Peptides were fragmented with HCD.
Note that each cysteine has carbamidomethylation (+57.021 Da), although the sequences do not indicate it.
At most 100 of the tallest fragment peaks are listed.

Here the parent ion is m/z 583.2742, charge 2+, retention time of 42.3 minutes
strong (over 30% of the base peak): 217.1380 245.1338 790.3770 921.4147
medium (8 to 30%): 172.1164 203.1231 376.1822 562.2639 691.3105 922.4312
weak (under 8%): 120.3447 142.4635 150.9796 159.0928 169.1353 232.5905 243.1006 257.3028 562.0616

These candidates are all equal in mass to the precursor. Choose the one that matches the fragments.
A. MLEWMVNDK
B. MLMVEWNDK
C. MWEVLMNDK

B, that is, MLMVEWNDK. b and y ion matches: 4 for A, 6 for B and 2 for C.

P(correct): 99%
Ion assignments: 159.09 [immonium W], 217.14 [a2], 245.13 [b2], 376.18 [y3], 562.26 [y4], 691.31 [y5], 790.38 [b6], 921.41 [y7]